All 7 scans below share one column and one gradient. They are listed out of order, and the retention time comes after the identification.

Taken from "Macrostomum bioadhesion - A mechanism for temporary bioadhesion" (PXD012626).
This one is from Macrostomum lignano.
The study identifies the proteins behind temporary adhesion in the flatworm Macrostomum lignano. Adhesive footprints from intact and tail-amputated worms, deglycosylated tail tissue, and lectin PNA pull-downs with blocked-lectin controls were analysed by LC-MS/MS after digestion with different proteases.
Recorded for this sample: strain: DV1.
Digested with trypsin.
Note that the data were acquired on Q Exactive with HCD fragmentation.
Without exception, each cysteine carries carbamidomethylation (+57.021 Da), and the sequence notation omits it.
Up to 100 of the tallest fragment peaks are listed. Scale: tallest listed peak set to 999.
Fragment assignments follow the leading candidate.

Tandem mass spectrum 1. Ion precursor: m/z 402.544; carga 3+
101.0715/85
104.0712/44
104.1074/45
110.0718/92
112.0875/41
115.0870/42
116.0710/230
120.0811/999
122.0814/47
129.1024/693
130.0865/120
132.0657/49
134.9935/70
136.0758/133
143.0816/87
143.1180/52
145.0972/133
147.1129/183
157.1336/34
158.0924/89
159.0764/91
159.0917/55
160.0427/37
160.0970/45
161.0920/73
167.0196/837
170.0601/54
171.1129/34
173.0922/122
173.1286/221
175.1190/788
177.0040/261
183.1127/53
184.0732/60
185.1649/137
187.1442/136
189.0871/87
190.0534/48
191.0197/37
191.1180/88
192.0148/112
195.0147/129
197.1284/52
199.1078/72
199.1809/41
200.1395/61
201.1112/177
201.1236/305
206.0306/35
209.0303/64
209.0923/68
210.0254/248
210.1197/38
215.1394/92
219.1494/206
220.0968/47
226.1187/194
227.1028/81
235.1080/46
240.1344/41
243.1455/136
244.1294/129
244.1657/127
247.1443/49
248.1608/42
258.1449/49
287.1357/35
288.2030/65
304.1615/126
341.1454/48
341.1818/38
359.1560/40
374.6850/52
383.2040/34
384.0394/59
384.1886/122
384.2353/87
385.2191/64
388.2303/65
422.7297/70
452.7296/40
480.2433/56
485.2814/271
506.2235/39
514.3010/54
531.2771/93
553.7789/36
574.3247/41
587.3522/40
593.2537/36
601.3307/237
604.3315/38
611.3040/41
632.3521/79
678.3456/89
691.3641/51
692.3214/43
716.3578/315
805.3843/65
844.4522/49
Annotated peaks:
m/z 175.1190: y1 +R
m/z 304.1615: y2 +E
m/z 201.1112: y3++ +P
m/z 514.3010: y4 +L
m/z 601.3307: y5 +S
m/z 716.3578: y6 +D
m/z 844.4522: y7 +K
m/z 422.7297: y7++
m/z 480.2433: y8++ +D
m/z 553.7789: y9++ +F
m/z 247.1443: b2 +VF
m/z 692.3214: b6
m/z 158.0924: y1-NH3
m/z 287.1357: y2-NH3
m/z 383.2040: y3-H2O
m/z 384.1886: y3-NH3
m/z 219.1494: a2
m/z 359.1560: int. DKD
m/z 506.2235: int. FDKD
m/z 112.0875: imm. R-NH3
m/z 120.0811: imm. F
Best match: VFDKDSLPER
Reliability: very high
Eluted at 27.3 min

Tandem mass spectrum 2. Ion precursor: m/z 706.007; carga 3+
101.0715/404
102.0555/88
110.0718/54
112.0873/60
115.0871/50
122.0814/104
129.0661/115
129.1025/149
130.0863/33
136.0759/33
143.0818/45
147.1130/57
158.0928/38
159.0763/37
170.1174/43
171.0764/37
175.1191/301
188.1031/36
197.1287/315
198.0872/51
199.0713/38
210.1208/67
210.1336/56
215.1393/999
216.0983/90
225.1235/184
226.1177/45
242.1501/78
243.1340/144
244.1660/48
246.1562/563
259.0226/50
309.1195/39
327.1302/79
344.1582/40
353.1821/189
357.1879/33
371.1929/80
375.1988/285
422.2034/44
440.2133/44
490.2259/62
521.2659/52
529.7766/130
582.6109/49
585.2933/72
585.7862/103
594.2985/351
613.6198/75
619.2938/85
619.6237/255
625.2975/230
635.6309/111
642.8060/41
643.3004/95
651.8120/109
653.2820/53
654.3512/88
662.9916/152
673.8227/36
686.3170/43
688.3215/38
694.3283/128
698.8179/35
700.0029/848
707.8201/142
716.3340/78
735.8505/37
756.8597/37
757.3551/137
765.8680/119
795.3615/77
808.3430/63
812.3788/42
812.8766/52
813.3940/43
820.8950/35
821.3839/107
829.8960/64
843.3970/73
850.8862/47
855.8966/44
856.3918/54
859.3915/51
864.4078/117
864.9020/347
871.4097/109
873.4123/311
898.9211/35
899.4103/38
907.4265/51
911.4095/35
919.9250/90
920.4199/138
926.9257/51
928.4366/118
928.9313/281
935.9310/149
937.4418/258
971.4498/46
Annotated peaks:
m/z 175.1191: y1 +R
m/z 246.1562: y2 +A
m/z 375.1988: y3 +E
m/z 188.1031: y3++
m/z 490.2259: y4 +D
m/z 529.7766: y8++
m/z 594.2985: y9++ +E
m/z 651.8120: y10++ +D
m/z 716.3340: y11++ +E
m/z 765.8680: y12++ +V
m/z 829.8960: y13++ +Q
m/z 873.4123: y14++ +S
m/z 582.6109: y14+++
m/z 937.4418: y15++ +Q
m/z 625.2975: y15+++
m/z 662.9916: y16+++ +I
m/z 243.1340: b2 +EI
m/z 371.1929: b3 +Q
m/z 735.8505: b12++
m/z 871.4097: b14++ +RD
m/z 935.9310: b15++ +E
m/z 971.4498: b16++ +A
m/z 158.0928: y1-NH3
m/z 357.1879: y3-H2O
m/z 757.3551: y6-NH3
m/z 521.2659: y8-NH3++
m/z 585.2933: y9-H2O++
m/z 585.7862: y9-NH3++
m/z 642.8060: y10-H2O++
m/z 643.3004: y10-NH3++
m/z 707.8201: y11-NH3++
m/z 756.8597: y12-H2O++
m/z 820.8950: y13-H2O++
m/z 821.3839: y13-NH3++
m/z 864.4078: y14-H2O++
m/z 864.9020: y14-NH3++
m/z 928.4366: y15-H2O++
m/z 928.9313: y15-NH3++
m/z 225.1235: b2-H2O
m/z 353.1821: b3-H2O
m/z 440.2133: b4-H2O
m/z 911.4095: b8-H2O
m/z 926.9257: b15-H2O++
m/z 102.0555: a1
m/z 215.1393: a2
m/z 700.0029: p-H2O+++
m/z 198.0872: int. QS-H2O
m/z 216.0983: int. QS
m/z 242.1501: int. IQ
m/z 344.1582: int. QSQ
m/z 101.0715: imm. Q
m/z 112.0873: imm. R-NH3
Best match: EIQSQVEDEQRQRDEAR
Reliability: very high
Eluted at 21.5 min

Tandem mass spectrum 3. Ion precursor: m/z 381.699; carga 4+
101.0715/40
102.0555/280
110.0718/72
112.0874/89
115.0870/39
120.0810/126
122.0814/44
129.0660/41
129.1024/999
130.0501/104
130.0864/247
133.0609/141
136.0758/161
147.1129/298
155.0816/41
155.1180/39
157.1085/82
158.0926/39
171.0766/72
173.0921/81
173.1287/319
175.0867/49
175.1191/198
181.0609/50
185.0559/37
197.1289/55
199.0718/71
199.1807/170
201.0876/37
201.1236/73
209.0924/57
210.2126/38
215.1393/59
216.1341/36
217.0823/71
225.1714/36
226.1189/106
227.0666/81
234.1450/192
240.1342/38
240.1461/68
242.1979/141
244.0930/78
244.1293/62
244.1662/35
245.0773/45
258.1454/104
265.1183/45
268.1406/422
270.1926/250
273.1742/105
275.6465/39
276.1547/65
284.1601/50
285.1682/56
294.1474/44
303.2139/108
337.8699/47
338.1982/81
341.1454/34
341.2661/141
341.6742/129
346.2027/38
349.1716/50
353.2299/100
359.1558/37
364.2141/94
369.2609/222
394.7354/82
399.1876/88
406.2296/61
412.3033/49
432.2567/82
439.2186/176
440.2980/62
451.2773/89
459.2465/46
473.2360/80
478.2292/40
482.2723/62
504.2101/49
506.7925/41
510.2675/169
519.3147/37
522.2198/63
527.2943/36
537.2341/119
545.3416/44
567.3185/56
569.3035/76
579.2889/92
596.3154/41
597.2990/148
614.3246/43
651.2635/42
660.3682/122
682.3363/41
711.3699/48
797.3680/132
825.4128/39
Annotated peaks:
m/z 147.1129: y1 +K
m/z 276.1547: y2 +E
m/z 439.2186: y3 +Y
m/z 567.3185: y4 +K
m/z 284.1601: y4++
m/z 682.3363: y5 +D
m/z 341.6742: y5++
m/z 797.3680: y6 +D
m/z 399.1876: y6++
m/z 285.1682: b2 +QR
m/z 527.2943: b4 +LE
m/z 614.3246: b5 +S
m/z 364.2141: b6++ +I
m/z 129.1024: y1-H2O
m/z 130.0864: y1-NH3
m/z 258.1454: y2-H2O
m/z 275.6465: y4-NH3++
m/z 268.1406: b2-NH3
m/z 510.2675: b4-NH3
m/z 596.3154: b5-H2O
m/z 597.2990: b5-NH3
m/z 825.4128: b7-NH3
m/z 101.0715: a1
m/z 359.1558: int. DDK
m/z 522.2198: int. DDKY
m/z 102.0555: imm. E
m/z 112.0874: imm. R-NH3
m/z 136.0758: imm. Y
Best match: QRLESIDDKYEK
Reliability: very high
Eluted at 23.5 min

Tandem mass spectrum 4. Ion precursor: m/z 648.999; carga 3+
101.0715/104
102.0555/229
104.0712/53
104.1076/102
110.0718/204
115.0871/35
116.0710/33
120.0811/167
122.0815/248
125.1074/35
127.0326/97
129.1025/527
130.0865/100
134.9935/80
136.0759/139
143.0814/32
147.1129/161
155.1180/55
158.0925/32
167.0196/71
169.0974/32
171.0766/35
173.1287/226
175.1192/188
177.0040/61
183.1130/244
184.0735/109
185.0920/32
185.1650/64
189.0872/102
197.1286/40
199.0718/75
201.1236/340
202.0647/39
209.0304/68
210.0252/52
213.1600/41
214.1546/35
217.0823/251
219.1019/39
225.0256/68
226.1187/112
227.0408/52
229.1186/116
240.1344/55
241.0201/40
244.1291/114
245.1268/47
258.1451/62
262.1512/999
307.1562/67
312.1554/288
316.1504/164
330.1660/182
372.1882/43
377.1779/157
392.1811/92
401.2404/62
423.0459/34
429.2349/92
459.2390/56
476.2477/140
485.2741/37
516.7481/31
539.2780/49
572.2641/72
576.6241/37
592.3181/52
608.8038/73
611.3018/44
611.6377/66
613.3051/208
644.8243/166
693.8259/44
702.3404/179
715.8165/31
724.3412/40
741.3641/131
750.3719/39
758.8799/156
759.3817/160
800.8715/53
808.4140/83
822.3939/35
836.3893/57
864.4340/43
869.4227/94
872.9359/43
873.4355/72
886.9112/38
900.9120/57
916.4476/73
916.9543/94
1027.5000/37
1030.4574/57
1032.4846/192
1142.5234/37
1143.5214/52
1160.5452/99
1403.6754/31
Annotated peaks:
m/z 175.1192: y1 +R
m/z 262.1512: y2 +S
m/z 377.1779: y3 +D
m/z 476.2477: y4 +V
m/z 613.3051: y5 +H
m/z 307.1562: y5++
m/z 741.3641: y6 +Q
m/z 869.4227: y7 +Q
m/z 1032.4846: y8 +Y
m/z 516.7481: y8++
m/z 1160.5452: y9 +Q
m/z 644.8243: y10++ +K
m/z 1403.6754: y11 +D
m/z 702.3404: y11++
m/z 758.8799: y12++ +I
m/z 808.4140: y13++ +V
m/z 539.2780: y13+++
m/z 872.9359: y14++ +E
m/z 916.4476: y15++ +S
m/z 611.3018: y15+++
m/z 201.1236: b2 +LS
m/z 330.1660: b3 +E
m/z 429.2349: b4 +V
m/z 158.0925: y1-NH3
m/z 245.1268: y2-NH3
m/z 724.3412: y6-NH3
m/z 1143.5214: y9-NH3
m/z 572.2641: y9-NH3++
m/z 693.8259: y11-NH3++
m/z 750.3719: y12-NH3++
m/z 183.1130: b2-H2O
m/z 312.1554: b3-H2O
m/z 173.1287: a2
m/z 401.2404: a4
m/z 185.1650: int. VI-CO
m/z 189.0872: int. SE-CO
m/z 199.0718: int. SE-H2O
m/z 213.1600: int. VI
m/z 217.0823: int. SE
m/z 229.1186: int. EV
m/z 244.1291: int. DK
m/z 316.1504: int. SEV
m/z 372.1882: int. DKQ
m/z 485.2741: int. IDKQ
m/z 101.0715: imm. Q
m/z 102.0555: imm. E
m/z 110.0718: imm. H
m/z 136.0759: imm. Y
m/z 611.6377: y15+++ iso1
m/z 759.3817: y12++ iso1
m/z 873.4355: y14++ iso1
m/z 916.9543: y15++ iso1
Best match: LSEVIDKQYQQHVDSR
Reliability: very high
Eluted at 27.3 min

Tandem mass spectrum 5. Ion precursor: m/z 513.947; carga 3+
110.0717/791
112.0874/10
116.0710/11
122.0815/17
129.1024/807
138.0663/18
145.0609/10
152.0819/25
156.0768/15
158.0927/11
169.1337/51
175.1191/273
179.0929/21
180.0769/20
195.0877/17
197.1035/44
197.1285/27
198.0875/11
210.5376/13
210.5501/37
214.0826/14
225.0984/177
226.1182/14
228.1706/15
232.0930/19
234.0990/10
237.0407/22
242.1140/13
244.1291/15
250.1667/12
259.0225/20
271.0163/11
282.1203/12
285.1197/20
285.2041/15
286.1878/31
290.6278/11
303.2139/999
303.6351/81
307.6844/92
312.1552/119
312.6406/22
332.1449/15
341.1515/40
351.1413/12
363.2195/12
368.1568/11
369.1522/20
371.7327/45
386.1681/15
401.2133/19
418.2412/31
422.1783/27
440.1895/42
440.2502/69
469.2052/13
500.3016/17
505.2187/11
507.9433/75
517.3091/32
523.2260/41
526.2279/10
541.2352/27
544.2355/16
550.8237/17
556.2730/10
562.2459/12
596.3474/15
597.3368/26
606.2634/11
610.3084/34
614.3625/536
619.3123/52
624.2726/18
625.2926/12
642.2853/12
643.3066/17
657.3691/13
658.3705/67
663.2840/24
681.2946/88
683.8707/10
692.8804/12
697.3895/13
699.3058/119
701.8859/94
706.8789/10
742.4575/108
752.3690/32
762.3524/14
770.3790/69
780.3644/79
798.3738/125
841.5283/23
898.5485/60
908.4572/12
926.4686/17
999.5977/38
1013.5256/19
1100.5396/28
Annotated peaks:
m/z 175.1191: y1 +R
m/z 303.2139: y2 +K
m/z 418.2412: y3 +D
m/z 517.3091: y4 +V
m/z 614.3625: y5 +P
m/z 307.6844: y5++
m/z 742.4575: y6 +K
m/z 371.7327: y6++
m/z 841.5283: y7 +V
m/z 898.5485: y8 +G
m/z 999.5977: y9 +T
m/z 500.3016: y9++
m/z 550.8237: y10++ +T
m/z 658.3705: y13++ +GSA
m/z 701.8859: y14++ +S
m/z 225.0984: b2 +HS
m/z 282.1203: b3 +G
m/z 369.1522: b4 +S
m/z 440.1895: b5 +A
m/z 541.2352: b6 +T
m/z 642.2853: b7 +T
m/z 699.3058: b8 +G
m/z 798.3738: b9 +V
m/z 926.4686: b10 +K
m/z 619.3123: b13++ +PVD
m/z 158.0927: y1-NH3
m/z 285.2041: y2-H2O
m/z 286.1878: y2-NH3
m/z 401.2133: y3-NH3
m/z 596.3474: y5-H2O
m/z 597.3368: y5-NH3
m/z 363.2195: y6-NH3++
m/z 692.8804: y14-H2O++
m/z 351.1413: b4-H2O
m/z 422.1783: b5-H2O
m/z 523.2260: b6-H2O
m/z 624.2726: b7-H2O
m/z 312.6406: b7-H2O++
m/z 681.2946: b8-H2O
m/z 341.1515: b8-H2O++
m/z 780.3644: b9-H2O
m/z 908.4572: b10-H2O
m/z 610.3084: b13-H2O++
m/z 197.1035: a2
m/z 770.3790: a9
m/z 507.9433: p-H2O+++
m/z 145.0609: int. SG
m/z 169.1337: int. PV-CO
m/z 197.1285: int. PV
m/z 214.0826: int. SGS-H2O
m/z 228.1706: int. VK
m/z 232.0930: int. SGS
m/z 244.1291: int. DK
m/z 312.1552: int. PVD
m/z 440.2502: int. KPVD
m/z 110.0717: imm. H
m/z 112.0874: imm. R-NH3
Best match: HSGSATTGVKPVDKR
Reliability: very high
Eluted at 12.8 min

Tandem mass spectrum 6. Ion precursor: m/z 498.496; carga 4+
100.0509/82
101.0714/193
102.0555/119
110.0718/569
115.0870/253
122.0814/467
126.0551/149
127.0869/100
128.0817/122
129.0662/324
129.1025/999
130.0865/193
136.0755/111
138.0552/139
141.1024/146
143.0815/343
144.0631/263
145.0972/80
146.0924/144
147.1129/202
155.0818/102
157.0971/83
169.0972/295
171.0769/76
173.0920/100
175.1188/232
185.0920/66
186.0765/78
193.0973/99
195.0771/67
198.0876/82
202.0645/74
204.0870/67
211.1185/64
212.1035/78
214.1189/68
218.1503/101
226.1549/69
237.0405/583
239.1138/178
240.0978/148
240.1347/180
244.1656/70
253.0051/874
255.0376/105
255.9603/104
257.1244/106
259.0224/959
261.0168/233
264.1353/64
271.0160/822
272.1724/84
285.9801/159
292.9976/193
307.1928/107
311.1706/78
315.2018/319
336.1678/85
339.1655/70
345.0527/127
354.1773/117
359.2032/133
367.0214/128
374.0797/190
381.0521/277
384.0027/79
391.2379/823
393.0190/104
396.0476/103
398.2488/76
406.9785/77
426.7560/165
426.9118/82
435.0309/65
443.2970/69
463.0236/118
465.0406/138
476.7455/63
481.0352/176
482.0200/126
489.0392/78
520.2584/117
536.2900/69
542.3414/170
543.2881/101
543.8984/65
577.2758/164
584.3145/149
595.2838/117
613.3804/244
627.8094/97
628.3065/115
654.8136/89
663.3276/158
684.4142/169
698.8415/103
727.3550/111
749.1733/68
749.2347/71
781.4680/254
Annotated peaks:
m/z 147.1129: y1 +K
m/z 218.1503: y2 +A
m/z 315.2018: y3 +P
m/z 443.2970: y4 +K
m/z 476.7455: y8++
m/z 520.2584: y9++ +S
m/z 627.8094: y11++ +TN
m/z 663.3276: y12++ +A
m/z 698.8415: y13++ +A
m/z 727.3550: y14++ +G
m/z 257.1244: b2 +QQ
m/z 354.1773: b3 +P
m/z 595.2838: b6 +PSG
m/z 129.1025: y1-H2O
m/z 130.0865: y1-NH3
m/z 654.8136: y12-NH3++
m/z 239.1138: b2-H2O
m/z 240.0978: b2-NH3
m/z 336.1678: b3-H2O
m/z 101.0714: a1
m/z 102.0555: imm. E
m/z 110.0718: imm. H
m/z 628.3065: y11++ iso1
Best match: QQPPSGAATNSHDQEKPAK
Reliability: very high
Eluted at 13.8 min

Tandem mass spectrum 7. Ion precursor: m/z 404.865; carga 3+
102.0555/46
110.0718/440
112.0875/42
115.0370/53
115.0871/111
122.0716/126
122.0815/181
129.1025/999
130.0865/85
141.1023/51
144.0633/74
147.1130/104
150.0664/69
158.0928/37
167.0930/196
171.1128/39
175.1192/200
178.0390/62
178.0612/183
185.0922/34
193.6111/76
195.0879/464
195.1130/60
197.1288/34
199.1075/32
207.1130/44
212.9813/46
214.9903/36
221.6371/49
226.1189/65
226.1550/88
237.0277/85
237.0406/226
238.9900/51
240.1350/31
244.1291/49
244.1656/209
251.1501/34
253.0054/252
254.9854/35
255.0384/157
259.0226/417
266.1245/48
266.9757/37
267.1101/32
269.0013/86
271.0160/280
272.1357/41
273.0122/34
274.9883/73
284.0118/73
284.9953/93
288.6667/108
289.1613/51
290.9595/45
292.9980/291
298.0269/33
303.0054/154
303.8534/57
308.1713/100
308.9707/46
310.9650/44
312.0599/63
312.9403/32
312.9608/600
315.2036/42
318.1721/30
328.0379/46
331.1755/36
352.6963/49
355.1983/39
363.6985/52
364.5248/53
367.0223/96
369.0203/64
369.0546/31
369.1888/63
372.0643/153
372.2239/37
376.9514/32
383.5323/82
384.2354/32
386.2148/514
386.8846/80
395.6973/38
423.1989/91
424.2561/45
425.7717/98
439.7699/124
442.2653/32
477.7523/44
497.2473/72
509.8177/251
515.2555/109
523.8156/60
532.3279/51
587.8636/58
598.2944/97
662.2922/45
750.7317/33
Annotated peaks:
m/z 175.1192: y1 +R
m/z 289.1613: y2 +N
m/z 386.2148: y3 +P
m/z 193.6111: y3++
m/z 515.2555: y4 +E
m/z 662.2922: y5 +M[+15.9949]
m/z 395.6973: y6++ +K
m/z 195.0879: b2 +GH
m/z 308.1713: b3 +L
m/z 423.1989: b4 +D
m/z 158.0928: y1-NH3
m/z 272.1357: y2-NH3
m/z 369.1888: y3-NH3
m/z 497.2473: y4-H2O
m/z 598.2944: y5-CH4SO
m/z 363.6985: y6-CH4SO++
m/z 167.0930: a2
m/z 383.5323: p-CH4SO+++
m/z 102.0555: imm. E
m/z 110.0718: imm. H
m/z 112.0875: imm. R-NH3
Best match: GHLDKM[+15.9949]EPNR
Reliability: very high
Eluted at 12.6 min